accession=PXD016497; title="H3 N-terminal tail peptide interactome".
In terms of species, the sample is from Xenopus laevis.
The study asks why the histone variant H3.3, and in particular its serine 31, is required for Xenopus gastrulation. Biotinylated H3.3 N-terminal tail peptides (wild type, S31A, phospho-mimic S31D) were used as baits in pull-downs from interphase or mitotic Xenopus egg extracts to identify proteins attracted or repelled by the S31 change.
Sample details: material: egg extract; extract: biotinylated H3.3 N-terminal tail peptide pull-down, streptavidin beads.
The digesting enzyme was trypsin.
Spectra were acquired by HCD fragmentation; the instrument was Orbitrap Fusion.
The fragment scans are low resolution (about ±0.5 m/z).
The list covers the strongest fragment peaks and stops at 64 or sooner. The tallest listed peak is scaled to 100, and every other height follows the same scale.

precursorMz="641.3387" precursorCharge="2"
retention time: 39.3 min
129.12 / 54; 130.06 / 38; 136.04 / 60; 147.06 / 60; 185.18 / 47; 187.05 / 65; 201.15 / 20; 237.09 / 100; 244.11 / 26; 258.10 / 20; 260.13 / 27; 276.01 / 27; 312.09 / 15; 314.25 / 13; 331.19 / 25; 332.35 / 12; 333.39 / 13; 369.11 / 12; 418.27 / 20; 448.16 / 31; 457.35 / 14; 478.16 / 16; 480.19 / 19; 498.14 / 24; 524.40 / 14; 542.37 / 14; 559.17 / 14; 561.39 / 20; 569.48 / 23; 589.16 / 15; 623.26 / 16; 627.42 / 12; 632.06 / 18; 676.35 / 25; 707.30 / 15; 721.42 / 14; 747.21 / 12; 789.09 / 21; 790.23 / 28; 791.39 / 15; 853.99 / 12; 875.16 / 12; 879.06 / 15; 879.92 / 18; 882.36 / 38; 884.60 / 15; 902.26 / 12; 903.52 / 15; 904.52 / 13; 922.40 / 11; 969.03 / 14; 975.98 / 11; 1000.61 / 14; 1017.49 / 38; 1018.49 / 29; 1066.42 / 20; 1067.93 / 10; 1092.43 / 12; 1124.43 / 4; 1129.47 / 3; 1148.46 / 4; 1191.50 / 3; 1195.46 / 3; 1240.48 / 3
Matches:
1. TYNNLDITVTK, probability 0.99
Mods: none | Theoretical neutral mass: 1280.6612 Da | Precursor mass error: +1.3 ppm | Order not shown by the fragments: T1-Y2, N4-L5, T8-T10
Ions assigned: 129.12 y1-H2O | 136.04 Imm-Y | 147.06 y1 | 237.09 a2 | 448.16 y4 | 561.39 y5 | 589.16 b5-NH3 | 676.35 y6 | 903.52 y8 | 1017.49 y9 | 1018.49 y9 isotope